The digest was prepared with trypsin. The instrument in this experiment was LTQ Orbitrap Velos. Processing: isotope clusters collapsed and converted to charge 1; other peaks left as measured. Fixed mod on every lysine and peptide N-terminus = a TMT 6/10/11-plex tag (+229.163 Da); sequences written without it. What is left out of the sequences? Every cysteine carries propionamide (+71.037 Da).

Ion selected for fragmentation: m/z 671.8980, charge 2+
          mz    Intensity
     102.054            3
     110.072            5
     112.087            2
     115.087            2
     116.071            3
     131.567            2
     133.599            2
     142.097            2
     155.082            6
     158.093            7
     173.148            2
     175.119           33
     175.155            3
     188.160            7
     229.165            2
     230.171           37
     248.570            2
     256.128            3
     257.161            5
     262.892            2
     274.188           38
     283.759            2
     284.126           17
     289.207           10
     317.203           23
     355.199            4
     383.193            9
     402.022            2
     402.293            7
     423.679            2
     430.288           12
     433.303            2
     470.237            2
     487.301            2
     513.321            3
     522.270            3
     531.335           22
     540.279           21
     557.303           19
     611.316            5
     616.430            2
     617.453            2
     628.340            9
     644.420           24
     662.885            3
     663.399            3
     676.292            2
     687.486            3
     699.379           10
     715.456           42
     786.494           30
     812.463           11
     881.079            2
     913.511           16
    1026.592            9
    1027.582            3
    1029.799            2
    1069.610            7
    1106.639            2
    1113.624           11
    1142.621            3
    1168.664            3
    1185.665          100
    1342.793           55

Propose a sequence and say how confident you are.
1. SLTLAAPGEVR [near certain]

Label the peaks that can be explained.
immonium E (102.054) | immonium R-NH3 (112.087) | internal PG (155.082) | y1-NH3 (158.093) | y1 (175.119) | tag ion (230.171) | y2-NH3 (257.161) | y2 (274.188) | internal PGE (284.126) | a1 (289.207) | b1 (317.203) | internal PGEV (383.193) | a2 (402.293) | b2 (430.288) | b3-H2O (513.321) | b3 (531.335) | y5-NH3 (540.279) | y5 (557.303) | y6-NH3 (611.316) | y6 (628.340) | b4 (644.420) | y7 (699.379) | b5 (715.456) | b6 (786.494) | y8 (812.463) | y9 (913.511) | y10 (1026.592) | b9 (1069.610) | prec (1342.793)